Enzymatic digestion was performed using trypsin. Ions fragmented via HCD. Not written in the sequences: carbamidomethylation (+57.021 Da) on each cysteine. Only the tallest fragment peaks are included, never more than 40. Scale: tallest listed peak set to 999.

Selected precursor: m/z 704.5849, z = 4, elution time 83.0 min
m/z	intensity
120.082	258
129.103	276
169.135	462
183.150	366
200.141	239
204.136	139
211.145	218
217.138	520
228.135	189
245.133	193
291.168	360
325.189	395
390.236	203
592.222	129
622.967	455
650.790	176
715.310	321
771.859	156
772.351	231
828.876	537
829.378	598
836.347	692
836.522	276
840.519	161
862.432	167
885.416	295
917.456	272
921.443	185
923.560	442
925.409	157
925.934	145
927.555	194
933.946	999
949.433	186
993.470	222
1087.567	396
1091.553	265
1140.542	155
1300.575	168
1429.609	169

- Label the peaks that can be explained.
  204.136 y2 | 291.168 y3 | 390.236 y4 | 862.432 y8 | 993.470 y9 | 1140.542 y10 | 1300.575 y11 | 650.790 y11^2 | 1429.609 y12 | 715.310 y12^2 | 771.859 y13^2 | 828.876 y14^2 | 885.416 y15^2 | 933.946 y16^2 | 622.967 y16^3 | 245.133 b2 | 836.347 b8 | 949.433 b9 | 129.103 y1-18 | 217.138 a2 | 921.443 a9 | 183.150 int. LP-28 | 200.141 int. LN-28 | 211.145 int. LP | 228.135 int. LN | 325.189 int. PLN | 120.082 F immonium | 829.378 y14^2 13C

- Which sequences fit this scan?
  1. LMSSNSTDLPLNIECFMNDKDVSGK - almost certain, 99%

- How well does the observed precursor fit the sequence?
  Calculated m/z: 704.5791; error: +8.2 ppm.